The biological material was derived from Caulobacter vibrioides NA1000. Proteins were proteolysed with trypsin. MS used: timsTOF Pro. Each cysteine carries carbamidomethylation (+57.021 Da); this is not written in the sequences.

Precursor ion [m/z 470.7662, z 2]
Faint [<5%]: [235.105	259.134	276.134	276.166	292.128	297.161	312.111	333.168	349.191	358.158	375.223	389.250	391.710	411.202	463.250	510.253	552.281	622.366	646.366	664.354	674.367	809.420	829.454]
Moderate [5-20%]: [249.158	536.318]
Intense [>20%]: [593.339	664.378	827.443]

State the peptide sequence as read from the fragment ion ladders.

Given a precursor m/z of 470.7662 and a charge of 2+, the neutral mass equals 939.518 Da.

y ladder, read from the C-terminal end, beginning with water plus a proton (19.018):
y2 276.166: +257.148 = a gap consistent with E + K, or R + T
y3 389.250: +113.084 = L/I
y4 536.318: +147.068 = F
y5 593.339: +57.021 = G
y6 664.378: +71.039 = A
y7 827.443: +163.065 = Y
Interval from the last y ion to the full peptide (MH+): 113.08 = L/I

Combined: LYAGFL<gap 257.148>. These steps give only the mass of each gap. Read L as L or I.

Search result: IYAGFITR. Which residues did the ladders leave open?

257.148 = TR (calculated 257.149)
Whole peptide: calculated 939.518 Da, measured 939.518.

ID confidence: almost certain
Fragment annotation: 664.38 y6; 827.44 y7; 593.34 y5; 249.16 a2; 536.32 y4; 276.17 y2; 389.25 y3; 646.37 y6-H2O; 292.13 YAG internal; 276.13 AGF internal; 552.28 b5; 235.11 YA internal